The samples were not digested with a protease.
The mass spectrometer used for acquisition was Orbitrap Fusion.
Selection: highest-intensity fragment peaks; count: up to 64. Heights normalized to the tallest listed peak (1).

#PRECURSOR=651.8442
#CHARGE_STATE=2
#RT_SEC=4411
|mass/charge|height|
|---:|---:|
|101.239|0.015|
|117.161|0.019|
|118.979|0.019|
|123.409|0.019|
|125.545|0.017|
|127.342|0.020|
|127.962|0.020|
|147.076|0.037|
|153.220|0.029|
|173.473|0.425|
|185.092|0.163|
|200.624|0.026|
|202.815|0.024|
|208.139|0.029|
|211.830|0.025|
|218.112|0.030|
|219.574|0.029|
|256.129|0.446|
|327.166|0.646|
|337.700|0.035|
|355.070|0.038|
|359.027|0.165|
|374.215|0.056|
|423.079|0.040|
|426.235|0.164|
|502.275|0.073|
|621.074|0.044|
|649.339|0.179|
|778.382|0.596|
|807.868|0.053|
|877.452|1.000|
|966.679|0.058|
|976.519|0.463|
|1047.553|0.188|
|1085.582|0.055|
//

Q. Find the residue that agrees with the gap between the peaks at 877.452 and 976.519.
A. Subtraction gives 99.067, which matches the residue mass of valine (V) (99.068).

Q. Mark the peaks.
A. 147.076 is y(1), 185.092 is b(2), 218.112 is y(2), 256.129 is b(3), 327.166 is b(4), 374.215 is y(3), 426.235 is b(5), 502.275 is y(4), 649.339 is y(5), 778.382 is y(6), 877.452 is y(7), 976.519 is y(8), 1047.553 is y(9), 1085.582 is b(10)

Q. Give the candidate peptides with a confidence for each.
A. {"[Acetyl]-AAAAVVEFQRAQ": "high, 99%"}

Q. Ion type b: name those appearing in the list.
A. b2, b3, b4, b5 and b10.

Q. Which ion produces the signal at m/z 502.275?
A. m/z 502.275 corresponds to y(4), i.e. the last 4 residues (QRAQ), charge 1+.